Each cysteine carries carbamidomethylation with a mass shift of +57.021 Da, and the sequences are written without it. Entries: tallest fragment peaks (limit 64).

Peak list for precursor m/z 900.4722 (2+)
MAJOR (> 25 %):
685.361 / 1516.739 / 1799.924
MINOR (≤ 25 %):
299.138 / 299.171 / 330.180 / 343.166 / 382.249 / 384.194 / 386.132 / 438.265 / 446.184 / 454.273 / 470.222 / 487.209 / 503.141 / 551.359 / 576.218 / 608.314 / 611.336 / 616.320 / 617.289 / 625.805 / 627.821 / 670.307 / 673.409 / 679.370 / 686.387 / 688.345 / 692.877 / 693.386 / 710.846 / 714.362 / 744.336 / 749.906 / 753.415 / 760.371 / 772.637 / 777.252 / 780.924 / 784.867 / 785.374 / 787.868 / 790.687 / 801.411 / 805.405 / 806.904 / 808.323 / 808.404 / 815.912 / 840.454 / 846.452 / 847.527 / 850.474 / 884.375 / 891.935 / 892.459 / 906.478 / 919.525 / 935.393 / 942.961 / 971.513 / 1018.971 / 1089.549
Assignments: y7 805.405, y10 1089.549, y14 1516.739, b5 438.265, b6 551.359, y3-NH3 330.180, y15-NH3(2+) 806.904, b7-H2O 693.386, b8-NH3 808.404, precursor 1799.924
Putative peptide: LGLPGICNAVEDTITAR (prob. 90%)
Mods: only the fixed ones; Molecular formula: C76H130N22O26S; Calculated mass: 1798.9247 Da; Error: +2.8 ppm; Share of listed intensity explained: 45%; Neutral mass: 1798.930 Da

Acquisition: Enzymatic digestion was performed using trypsin.